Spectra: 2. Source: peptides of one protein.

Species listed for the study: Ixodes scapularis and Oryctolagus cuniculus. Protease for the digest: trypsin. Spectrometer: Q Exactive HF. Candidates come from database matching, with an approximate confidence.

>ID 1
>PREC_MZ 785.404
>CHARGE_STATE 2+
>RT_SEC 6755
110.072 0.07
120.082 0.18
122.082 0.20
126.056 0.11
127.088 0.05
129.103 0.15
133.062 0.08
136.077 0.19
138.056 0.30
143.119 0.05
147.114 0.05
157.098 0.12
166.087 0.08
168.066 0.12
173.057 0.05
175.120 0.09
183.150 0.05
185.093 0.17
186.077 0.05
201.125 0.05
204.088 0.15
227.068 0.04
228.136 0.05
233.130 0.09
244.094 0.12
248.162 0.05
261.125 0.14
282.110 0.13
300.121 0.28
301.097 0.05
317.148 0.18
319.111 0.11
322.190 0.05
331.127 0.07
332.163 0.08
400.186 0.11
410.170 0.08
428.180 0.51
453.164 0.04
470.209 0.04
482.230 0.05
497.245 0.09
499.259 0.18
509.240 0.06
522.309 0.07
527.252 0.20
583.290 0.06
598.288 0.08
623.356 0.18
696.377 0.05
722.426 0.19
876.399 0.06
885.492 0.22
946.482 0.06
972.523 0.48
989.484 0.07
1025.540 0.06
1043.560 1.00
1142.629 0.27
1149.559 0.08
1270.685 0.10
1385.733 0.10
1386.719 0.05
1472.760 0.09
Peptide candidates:
* PSDQVASYVTSLFR | 99%
Ion assignments: [(175.12, "y1+"), (322.19, "y2+"), (522.31, "y4+"), (623.36, "y5+"), (722.43, "y6+"), (885.49, "y7+"), (972.52, "y8+"), (1043.56, "y9+"), (1142.63, "y10+"), (1270.69, "y11+"), (1472.76, "y13+"), (185.09, "b2+"), (300.12, "b3+"), (428.18, "b4+"), (527.25, "b5+"), (598.29, "b6+"), (1025.54, "y9-H2O+"), (282.11, "b3-H2O+"), (410.17, "b4-H2O+"), (509.24, "b5-H2O+"), (157.10, "a2+"), (400.19, "a4+"), (499.26, "a5+"), (201.13, "VT internal"), (228.14, "QV internal"), (244.09, "DQ internal"), (331.13, "SDQ internal"), (120.08, "immonium F"), (136.08, "immonium Y")]

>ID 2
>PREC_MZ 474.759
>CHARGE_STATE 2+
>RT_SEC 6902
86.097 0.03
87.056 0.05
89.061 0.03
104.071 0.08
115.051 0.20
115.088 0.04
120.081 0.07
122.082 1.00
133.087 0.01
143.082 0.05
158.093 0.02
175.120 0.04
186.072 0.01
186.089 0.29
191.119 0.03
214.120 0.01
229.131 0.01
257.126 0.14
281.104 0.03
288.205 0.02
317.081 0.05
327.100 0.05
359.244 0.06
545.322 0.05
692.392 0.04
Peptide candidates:
* [Carbamyl]-AAAFWALR | 85%
Ion assignments: [(175.12, "y1+"), (288.21, "y2+"), (359.24, "y3+"), (545.32, "y4+"), (692.39, "y5+"), (115.05, "b1+"), (186.09, "b2+"), (257.13, "b3+"), (87.06, "a1+"), (158.09, "a2+"), (229.13, "a3+"), (115.09, "AA-CO internal"), (143.08, "AA internal"), (86.10, "immonium L/I"), (120.08, "immonium F")]

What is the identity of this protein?
Hemelipoglycoprotein, putative (IscW_ISCW021709, B7Q406, Ixodes scapularis).